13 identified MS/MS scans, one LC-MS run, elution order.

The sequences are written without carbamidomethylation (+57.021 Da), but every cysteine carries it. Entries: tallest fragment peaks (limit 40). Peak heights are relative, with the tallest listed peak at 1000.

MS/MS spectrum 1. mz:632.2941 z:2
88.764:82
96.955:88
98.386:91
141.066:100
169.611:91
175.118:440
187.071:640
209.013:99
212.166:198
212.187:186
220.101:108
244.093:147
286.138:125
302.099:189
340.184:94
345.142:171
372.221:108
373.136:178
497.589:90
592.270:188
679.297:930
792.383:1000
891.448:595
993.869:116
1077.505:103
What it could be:
* ADGEVLSSESNR - very high
Observed mass: 1262.574 Da
Explained peaks:
m/z 175.118: y1
m/z 592.270: y5
m/z 679.297: y6
m/z 792.383: y7
m/z 891.448: y8
m/z 1077.505: y10
m/z 187.071: b2
m/z 244.093: b3
m/z 373.136: b4
m/z 345.142: a4
m/z 286.138: int(GEV)
m/z 302.099: int(DGE)

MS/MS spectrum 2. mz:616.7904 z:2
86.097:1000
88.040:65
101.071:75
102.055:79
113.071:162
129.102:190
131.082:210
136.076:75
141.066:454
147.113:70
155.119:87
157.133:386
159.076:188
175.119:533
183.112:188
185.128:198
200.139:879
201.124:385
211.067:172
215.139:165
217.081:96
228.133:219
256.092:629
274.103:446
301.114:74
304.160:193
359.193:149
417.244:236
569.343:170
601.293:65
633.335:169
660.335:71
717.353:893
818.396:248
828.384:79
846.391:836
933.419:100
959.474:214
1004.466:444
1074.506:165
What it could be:
* GTDLEGNEIER - very high
Observed mass: 1231.566 Da
Explained peaks:
m/z 175.119: y1
m/z 304.160: y2
m/z 417.244: y3
m/z 660.335: y5
m/z 717.353: y6
m/z 846.391: y7
m/z 959.474: y8
m/z 1074.506: y9
m/z 159.076: b2
m/z 274.103: b3
m/z 828.384: y7-18
m/z 141.066: b2-18
m/z 256.092: b3-18
m/z 131.082: a2
m/z 217.081: int(TD)
m/z 301.114: int(EGN)
m/z 86.097: Imm-L/I
m/z 88.040: Imm-D
m/z 102.055: Imm-E

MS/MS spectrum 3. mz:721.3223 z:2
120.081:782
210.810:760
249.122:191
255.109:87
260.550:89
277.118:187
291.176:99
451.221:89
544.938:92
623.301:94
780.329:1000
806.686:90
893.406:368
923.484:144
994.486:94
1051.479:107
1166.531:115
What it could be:
* FENGTIGSCEATR - high
Observed mass: 1440.630 Da
Explained peaks:
m/z 780.329: y7
m/z 893.406: y8
m/z 1051.479: y10
m/z 277.118: b2
m/z 249.122: a2
m/z 120.081: Imm-F

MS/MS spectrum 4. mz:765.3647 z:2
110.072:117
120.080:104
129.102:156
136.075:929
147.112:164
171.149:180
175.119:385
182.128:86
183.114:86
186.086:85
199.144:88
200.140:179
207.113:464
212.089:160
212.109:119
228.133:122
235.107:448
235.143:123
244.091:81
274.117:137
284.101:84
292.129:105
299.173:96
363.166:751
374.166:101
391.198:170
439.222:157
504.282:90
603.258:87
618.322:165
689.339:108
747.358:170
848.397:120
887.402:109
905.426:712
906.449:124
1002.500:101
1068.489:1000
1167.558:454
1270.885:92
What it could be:
* AYQVYGTENISER - very high
Observed mass: 1528.715 Da
Explained peaks:
m/z 175.119: y1
m/z 391.198: y3
m/z 504.282: y4
m/z 618.322: y5
m/z 747.358: y6
m/z 848.397: y7
m/z 905.426: y8
m/z 1068.489: y9
m/z 1167.558: y10
m/z 235.107: b2
m/z 363.166: b3
m/z 374.166: y3-17
m/z 207.113: a2
m/z 200.140: int(QV-28)
m/z 228.133: int(QV)
m/z 244.091: int(EN)
m/z 292.129: int(YQ)
m/z 136.075: Imm-Y

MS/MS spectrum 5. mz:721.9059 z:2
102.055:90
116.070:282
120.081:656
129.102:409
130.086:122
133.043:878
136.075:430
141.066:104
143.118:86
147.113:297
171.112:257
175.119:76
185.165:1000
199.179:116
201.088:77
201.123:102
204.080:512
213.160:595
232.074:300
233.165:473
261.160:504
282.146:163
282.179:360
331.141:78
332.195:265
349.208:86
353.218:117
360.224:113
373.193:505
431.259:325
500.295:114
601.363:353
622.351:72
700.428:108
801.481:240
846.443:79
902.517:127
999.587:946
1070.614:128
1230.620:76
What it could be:
* VICAPTTVGIAAAAK - very high
Observed mass: 1441.797 Da
Explained peaks:
m/z 147.113: y1
m/z 360.224: y4
m/z 431.259: y5
m/z 601.363: y7
m/z 700.428: y8
m/z 801.481: y9
m/z 902.517: y10
m/z 999.587: y11
m/z 500.295: y11^2
m/z 1070.614: y12
m/z 213.160: b2
m/z 373.193: b3
m/z 129.102: y1-18
m/z 130.086: y1-17
m/z 201.123: y2-17
m/z 185.165: a2
m/z 143.118: int(GI-28)
m/z 171.112: int(GI)
m/z 204.080: int(CA-28)
m/z 232.074: int(CA)
m/z 133.043: Imm-C(cam)

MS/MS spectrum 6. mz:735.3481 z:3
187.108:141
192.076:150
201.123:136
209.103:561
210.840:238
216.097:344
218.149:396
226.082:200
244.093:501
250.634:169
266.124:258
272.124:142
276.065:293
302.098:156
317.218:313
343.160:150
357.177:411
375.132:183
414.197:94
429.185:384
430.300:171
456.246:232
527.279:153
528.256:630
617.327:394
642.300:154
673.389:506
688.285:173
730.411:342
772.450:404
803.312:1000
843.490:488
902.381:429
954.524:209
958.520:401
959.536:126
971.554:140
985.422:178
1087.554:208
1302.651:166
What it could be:
* AHGYVCDVTNEDAVNELVAK - very high
Observed mass: 2203.022 Da
Explained peaks:
m/z 218.149: y2
m/z 317.218: y3
m/z 430.300: y4
m/z 673.389: y6
m/z 772.450: y7
m/z 843.490: y8
m/z 958.520: y9
m/z 1087.554: y10
m/z 1302.651: y12
m/z 209.103: b2
m/z 266.124: b3
m/z 429.185: b4
m/z 528.256: b5
m/z 688.285: b6
m/z 803.312: b7
m/z 902.381: b8
m/z 201.123: y2-17
m/z 985.422: b9-18
m/z 216.097: int(TN)
m/z 226.082: int(NE-18)
m/z 244.093: int(NE)
m/z 276.065: int(CD)
m/z 343.160: int(VNE)
m/z 357.177: int(NEL)
m/z 375.132: int(VCD)
m/z 414.197: int(AVNE)
m/z 456.246: int(VNEL)

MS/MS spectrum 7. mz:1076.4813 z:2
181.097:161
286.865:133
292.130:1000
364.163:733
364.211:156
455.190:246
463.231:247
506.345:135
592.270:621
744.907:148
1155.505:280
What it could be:
* YQYADSVVAGDDYIEVCGK - high
Observed mass: 2150.948 Da
Explained peaks:
m/z 364.163: y3
m/z 463.231: y4
m/z 592.270: y5
m/z 1155.505: y10
m/z 292.130: b2
m/z 455.190: b3

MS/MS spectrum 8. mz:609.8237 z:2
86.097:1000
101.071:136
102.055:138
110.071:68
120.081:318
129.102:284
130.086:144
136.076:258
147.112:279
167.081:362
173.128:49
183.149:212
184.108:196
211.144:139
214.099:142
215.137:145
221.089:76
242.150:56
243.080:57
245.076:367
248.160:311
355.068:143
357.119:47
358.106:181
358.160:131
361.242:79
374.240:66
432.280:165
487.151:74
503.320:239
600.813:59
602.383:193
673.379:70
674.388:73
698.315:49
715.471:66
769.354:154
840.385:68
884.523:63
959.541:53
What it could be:
* QMDELVAALTK - very high
Observed mass: 1217.633 Da
Explained peaks:
m/z 147.112: y1
m/z 248.160: y2
m/z 361.242: y3
m/z 432.280: y4
m/z 503.320: y5
m/z 602.383: y6
m/z 715.471: y7
m/z 959.541: y9
m/z 129.102: y1-18
m/z 130.086: y1-17
m/z 243.080: b2-17
m/z 357.119: b3-18
m/z 358.106: b3-17
m/z 487.151: b4-17
m/z 698.315: b6-18
m/z 769.354: b7-18
m/z 840.385: b8-18
m/z 101.071: a1
m/z 600.813: parent-18^2
m/z 215.137: int(LT)
m/z 242.150: int(VAA)
m/z 245.076: int(DE)
m/z 358.160: int(DEL)
m/z 86.097: Imm-L/I
m/z 102.055: Imm-E

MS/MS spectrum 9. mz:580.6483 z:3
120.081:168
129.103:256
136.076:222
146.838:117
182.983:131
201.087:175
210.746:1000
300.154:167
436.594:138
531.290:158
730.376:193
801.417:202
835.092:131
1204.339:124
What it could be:
* EAVLVAENIAAQLENR - high
Observed mass: 1738.923 Da
Explained peaks:
m/z 531.290: y4
m/z 730.376: y6
m/z 801.417: y7
m/z 201.087: b2
m/z 300.154: b3

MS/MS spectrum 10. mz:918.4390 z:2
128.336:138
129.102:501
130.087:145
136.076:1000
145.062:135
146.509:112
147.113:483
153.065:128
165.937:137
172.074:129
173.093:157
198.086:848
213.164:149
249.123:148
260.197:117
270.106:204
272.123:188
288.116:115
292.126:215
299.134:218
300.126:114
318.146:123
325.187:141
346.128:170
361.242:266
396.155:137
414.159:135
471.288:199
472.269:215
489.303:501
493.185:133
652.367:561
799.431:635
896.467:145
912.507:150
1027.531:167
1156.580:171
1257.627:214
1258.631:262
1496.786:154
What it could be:
* GSATDFTEDIFYQTLK - very high
Observed mass: 1834.863 Da
Explained peaks:
m/z 147.113: y1
m/z 260.197: y2
m/z 361.242: y3
m/z 489.303: y4
m/z 652.367: y5
m/z 799.431: y6
m/z 912.507: y7
m/z 1027.531: y8
m/z 1156.580: y9
m/z 1257.627: y10
m/z 145.062: b2
m/z 129.102: y1-18
m/z 130.087: y1-17
m/z 471.288: y4-18
m/z 472.269: y4-17
m/z 198.086: b3-18
m/z 299.134: b4-18
m/z 414.159: b5-18
m/z 173.093: int(AT)
m/z 249.123: int(FT)
m/z 270.106: int(ATD-18)
m/z 288.116: int(ATD)
m/z 292.126: int(YQ)
m/z 136.076: Imm-Y
m/z 1258.631: y10 M+1

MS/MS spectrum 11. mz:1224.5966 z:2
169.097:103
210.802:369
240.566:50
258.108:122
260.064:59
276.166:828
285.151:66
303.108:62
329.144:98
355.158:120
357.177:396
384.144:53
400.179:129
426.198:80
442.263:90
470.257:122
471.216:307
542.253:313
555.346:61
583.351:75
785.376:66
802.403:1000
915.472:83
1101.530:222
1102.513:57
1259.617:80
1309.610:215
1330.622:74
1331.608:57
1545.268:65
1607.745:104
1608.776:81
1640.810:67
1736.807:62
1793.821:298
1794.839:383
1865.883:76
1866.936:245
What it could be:
* AADAAAAIGEGLQSFCIPGSVADTR - high
Observed mass: 2447.179 Da
Explained peaks:
m/z 276.166: y2
m/z 802.403: y8
m/z 915.472: y9
m/z 1309.610: y12
m/z 1607.745: y15
m/z 1736.807: y16
m/z 1793.821: y17
m/z 258.108: b3
m/z 329.144: b4
m/z 400.179: b5
m/z 471.216: b6
m/z 542.253: b7
m/z 785.376: y8-17
m/z 285.151: int(AAAA)
m/z 357.177: int(IGEG)
m/z 1794.839: y17 M+1

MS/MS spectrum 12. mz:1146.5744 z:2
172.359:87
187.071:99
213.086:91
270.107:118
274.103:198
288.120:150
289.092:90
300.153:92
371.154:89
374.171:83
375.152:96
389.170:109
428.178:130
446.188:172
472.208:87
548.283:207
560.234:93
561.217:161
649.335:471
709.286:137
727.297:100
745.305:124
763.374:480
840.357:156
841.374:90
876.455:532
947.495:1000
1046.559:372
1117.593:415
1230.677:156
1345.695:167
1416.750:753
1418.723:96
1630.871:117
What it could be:
* SGETADTTIADLAVALNTCQIK - very high
Observed mass: 2291.134 Da
Explained peaks:
m/z 548.283: y4
m/z 649.335: y5
m/z 763.374: y6
m/z 876.455: y7
m/z 947.495: y8
m/z 1046.559: y9
m/z 1117.593: y10
m/z 1230.677: y11
m/z 1345.695: y12
m/z 1416.750: y13
m/z 1630.871: y15
m/z 274.103: b3
m/z 375.152: b4
m/z 446.188: b5
m/z 561.217: b6
m/z 428.178: b5-18
m/z 745.305: b8-18
m/z 187.071: int(GE)
m/z 270.107: int(GET-18)
m/z 288.120: int(GET)
m/z 300.153: int(IAD)

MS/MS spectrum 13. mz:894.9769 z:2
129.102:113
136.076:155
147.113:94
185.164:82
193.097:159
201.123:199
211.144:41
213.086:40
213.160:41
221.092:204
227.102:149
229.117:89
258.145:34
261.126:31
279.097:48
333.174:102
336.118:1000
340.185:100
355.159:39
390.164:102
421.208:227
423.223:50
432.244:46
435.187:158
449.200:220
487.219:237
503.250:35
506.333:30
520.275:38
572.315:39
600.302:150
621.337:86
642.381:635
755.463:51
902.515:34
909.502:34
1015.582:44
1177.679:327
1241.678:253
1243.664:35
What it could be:
* GYDIVPEIM(+15.99)IPLVGEK - very high
Observed mass: 1787.939 Da
Explained peaks:
m/z 147.113: y1
m/z 333.174: y3
m/z 432.244: y4
m/z 642.381: y6
m/z 755.463: y7
m/z 1015.582: y9
m/z 1241.678: y11
m/z 621.337: y11^2
m/z 221.092: b2
m/z 336.118: b3
m/z 449.200: b4
m/z 129.102: y1-18
m/z 258.145: y2-18
m/z 1177.679: y11-64
m/z 193.097: a2
m/z 421.208: a4
m/z 185.164: int(IV-28)
m/z 201.123: int(DI-28)
m/z 211.144: int(IP)
m/z 213.160: int(IV)
m/z 227.102: int(PE)
m/z 229.117: int(DI)
m/z 261.126: int(IM(+15.99))
m/z 279.097: int(YD)
m/z 340.185: int(PEI)
m/z 487.219: int(PEIM(+15.99))
m/z 503.250: int(EIM(+15.99)I)
m/z 600.302: int(PEIM(+15.99)I)
m/z 136.076: Imm-Y

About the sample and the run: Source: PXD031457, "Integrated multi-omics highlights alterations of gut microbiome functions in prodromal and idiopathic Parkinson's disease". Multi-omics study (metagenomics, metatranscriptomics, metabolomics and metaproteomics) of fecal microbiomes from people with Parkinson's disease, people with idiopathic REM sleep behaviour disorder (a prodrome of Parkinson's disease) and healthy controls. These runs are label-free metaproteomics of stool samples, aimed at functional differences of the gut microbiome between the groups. Sample details: organism: human gut metagenome; material: feces. The proteins were cleaved with trypsin. The experiment used Q Exactive HF as its mass spectrometer.